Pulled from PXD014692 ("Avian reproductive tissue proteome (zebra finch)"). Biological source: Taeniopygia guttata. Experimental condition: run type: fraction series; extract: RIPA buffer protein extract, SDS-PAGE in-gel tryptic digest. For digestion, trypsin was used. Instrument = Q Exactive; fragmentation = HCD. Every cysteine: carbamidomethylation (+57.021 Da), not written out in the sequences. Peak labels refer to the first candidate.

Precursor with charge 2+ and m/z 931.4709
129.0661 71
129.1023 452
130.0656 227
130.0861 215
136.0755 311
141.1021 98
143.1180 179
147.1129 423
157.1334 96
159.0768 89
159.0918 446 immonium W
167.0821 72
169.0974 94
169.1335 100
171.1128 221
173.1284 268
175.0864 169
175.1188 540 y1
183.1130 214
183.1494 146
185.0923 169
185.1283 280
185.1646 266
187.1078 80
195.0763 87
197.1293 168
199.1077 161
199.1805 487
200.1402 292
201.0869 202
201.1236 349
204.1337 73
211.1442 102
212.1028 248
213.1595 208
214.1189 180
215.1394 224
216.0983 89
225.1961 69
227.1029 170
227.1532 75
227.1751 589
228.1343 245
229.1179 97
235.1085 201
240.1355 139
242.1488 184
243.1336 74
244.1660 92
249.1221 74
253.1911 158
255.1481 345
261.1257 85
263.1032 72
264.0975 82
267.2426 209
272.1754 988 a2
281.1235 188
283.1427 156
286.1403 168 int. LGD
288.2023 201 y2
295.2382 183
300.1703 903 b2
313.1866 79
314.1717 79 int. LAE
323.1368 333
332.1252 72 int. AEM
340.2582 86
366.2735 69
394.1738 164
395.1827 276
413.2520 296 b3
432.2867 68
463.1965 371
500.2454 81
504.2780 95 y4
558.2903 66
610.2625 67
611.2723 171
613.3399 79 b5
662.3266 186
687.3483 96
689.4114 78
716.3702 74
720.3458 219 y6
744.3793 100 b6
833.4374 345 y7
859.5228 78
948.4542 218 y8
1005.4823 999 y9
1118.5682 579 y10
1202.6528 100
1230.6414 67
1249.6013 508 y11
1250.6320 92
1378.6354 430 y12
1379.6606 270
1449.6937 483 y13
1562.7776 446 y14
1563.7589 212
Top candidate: WLLAEMLGDLSESQ[+0.9840]LR
Match probability: 98%
Mods: deamidation on Q14; Molecular formula: C82H132N20O27S; Precursor error: -1.0 ppm; Cleavages seen: 12 of 15; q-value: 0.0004; Observed mass: 1860.927 Da; Stretches of unproven order: W1-L2, S11-E12, S13-Q14